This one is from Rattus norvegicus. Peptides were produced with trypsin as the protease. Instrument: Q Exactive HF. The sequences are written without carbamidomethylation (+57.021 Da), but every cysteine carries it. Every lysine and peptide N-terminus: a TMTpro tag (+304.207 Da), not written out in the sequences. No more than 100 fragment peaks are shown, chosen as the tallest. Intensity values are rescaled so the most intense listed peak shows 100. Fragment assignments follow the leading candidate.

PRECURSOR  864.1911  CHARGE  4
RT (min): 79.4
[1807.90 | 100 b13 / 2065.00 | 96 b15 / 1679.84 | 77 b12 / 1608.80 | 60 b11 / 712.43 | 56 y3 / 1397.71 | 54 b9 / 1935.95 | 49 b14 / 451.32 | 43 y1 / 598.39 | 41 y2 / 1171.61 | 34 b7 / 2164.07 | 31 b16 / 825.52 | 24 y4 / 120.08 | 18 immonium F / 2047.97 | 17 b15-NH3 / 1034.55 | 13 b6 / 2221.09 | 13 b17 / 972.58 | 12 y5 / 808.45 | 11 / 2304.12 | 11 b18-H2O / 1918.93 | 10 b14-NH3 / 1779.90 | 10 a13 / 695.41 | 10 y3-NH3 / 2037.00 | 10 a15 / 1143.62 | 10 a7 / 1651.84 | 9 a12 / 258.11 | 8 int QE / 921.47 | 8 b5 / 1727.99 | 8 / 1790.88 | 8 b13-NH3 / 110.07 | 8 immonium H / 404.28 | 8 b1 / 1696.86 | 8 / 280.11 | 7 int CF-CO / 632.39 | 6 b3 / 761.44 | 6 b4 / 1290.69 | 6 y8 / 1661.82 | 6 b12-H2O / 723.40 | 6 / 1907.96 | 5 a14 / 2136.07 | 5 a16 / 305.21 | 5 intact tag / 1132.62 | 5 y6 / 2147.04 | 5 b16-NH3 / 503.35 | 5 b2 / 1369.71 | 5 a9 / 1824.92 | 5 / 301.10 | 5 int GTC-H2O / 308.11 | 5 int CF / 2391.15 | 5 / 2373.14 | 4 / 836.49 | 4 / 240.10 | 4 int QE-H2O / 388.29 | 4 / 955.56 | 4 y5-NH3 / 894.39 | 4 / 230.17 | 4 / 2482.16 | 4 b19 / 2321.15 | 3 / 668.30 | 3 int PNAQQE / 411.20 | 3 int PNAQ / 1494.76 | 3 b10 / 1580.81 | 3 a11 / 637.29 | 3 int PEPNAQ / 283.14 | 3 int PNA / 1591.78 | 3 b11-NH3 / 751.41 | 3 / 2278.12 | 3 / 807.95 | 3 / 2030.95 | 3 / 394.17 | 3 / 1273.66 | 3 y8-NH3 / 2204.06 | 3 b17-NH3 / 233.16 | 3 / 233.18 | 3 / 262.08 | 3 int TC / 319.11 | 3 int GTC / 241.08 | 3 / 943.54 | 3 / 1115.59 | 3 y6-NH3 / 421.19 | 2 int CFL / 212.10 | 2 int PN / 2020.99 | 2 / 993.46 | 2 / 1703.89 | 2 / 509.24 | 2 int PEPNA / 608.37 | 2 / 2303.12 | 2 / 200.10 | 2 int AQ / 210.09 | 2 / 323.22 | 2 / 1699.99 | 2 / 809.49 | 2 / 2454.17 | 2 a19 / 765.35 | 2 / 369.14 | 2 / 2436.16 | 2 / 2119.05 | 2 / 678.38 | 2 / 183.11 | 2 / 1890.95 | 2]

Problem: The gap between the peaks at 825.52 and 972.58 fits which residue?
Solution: The gap is 147.06, which matches phenylalanine (F), residue mass 147.07.

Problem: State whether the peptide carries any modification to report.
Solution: Modifications to report: none.

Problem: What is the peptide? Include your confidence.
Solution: VVEECLHPEPNAQQEVGTCFLNFK
Reliability: 0.99
Other candidates: none found